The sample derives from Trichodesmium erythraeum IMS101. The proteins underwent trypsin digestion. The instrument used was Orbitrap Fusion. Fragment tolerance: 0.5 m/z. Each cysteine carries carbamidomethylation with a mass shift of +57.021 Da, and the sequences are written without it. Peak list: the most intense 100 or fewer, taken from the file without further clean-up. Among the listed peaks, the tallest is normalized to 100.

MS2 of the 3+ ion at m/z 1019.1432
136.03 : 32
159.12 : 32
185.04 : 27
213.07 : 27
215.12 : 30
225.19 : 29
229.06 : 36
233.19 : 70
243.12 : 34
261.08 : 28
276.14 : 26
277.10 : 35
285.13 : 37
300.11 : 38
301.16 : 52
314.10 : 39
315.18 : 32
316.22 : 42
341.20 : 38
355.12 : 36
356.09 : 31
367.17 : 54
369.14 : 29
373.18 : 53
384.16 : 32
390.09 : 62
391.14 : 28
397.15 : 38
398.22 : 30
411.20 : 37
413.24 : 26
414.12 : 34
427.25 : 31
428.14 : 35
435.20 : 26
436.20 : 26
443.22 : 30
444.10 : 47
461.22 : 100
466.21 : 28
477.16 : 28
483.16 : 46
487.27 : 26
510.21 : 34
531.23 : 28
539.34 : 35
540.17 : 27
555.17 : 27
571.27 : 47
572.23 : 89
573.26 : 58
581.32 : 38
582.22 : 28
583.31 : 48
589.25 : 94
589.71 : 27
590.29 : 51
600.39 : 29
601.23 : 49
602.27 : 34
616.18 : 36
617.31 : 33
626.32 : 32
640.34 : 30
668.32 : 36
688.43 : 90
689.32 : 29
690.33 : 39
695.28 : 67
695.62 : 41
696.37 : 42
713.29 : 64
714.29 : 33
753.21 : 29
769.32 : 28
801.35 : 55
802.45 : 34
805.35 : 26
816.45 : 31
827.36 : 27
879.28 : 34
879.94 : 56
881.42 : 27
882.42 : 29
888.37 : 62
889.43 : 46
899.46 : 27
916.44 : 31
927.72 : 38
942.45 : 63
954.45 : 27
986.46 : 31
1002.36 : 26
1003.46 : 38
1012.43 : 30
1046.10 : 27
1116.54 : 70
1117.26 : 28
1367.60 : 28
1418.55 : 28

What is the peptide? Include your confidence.
EIGINWWESDPYFSSQNNSLVQANEK
Probability correct: 99%
Not ruled out: -

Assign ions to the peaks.
276.14 (y2+), 390.09 (y3+), 461.22 (y4+), 589.25 (y5+), 688.43 (y6+), 801.35 (y7+), 888.37 (y8+), 1002.36 (y9+), 1116.54 (y10+), 1418.55 (y13+), 243.12 (b2+), 300.11 (b3+), 413.24 (b4+), 713.29 (b6+), 899.46 (b7+), 695.28 (b6-H2O+), 881.42 (b7-H2O+), 882.42 (b7-NH3+), 215.12 (a2+), 136.03 (immonium Y), 159.12 (immonium W), 689.32 (y6+ isotope), 714.29 (b6+ isotope), 802.45 (y7+ isotope)

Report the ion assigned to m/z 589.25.
The signal at m/z 589.25 corresponds to y5+, namely the last 5 residues (QANEK), charge 1+.

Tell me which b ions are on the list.
b2, b3, b4, b6 and b7.

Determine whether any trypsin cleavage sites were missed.
No, none.